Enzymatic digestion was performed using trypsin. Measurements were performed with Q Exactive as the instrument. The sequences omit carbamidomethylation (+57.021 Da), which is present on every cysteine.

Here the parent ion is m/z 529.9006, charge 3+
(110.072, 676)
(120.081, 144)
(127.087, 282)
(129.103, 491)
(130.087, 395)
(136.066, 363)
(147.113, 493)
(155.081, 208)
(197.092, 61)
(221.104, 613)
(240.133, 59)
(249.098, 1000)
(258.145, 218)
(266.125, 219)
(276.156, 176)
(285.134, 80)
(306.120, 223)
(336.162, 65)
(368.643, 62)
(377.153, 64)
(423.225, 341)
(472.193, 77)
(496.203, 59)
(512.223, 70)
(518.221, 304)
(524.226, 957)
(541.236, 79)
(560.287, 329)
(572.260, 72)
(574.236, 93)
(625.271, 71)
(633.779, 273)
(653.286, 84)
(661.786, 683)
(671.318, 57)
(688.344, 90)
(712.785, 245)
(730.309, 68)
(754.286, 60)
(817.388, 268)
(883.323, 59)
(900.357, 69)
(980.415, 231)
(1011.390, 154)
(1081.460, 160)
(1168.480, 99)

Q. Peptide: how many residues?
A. Residue count: 13.

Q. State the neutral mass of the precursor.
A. 1586.680 Da [(m/z − 1.00728) × 3].

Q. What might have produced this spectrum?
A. QHGPSTM[Dioxidation]EQHFEK, 90%

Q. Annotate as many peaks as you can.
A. y1 147.113, y2 276.156, y3 423.225, y4 560.287, y5 688.344, y6 817.388, y7 980.415, y8 1081.460, y8++ 541.236, y9 1168.480, y11++ 661.786, y12++ 730.309, b2 266.125, b8 900.357, y1-H2O 129.103, y1-NH3 130.087, y2-H2O 258.145, y5-NH3 671.318, y5-NH3++ 336.162, y11-NH3++ 653.286, b2-NH3 249.098, b3-NH3 306.120, b7-NH3 754.286, b7-H2O++ 377.153, b8-NH3 883.323, b9-NH3 1011.390, b10-H2O++ 574.236, b12-NH3++ 712.785, prec-NH3+++ 524.226, int. GP-CO 127.087, int. GP 155.081, int. HF 285.134, H immonium 110.072, F immonium 120.081

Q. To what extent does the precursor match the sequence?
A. +1.0 ppm, based on a calculated m/z of 529.9001.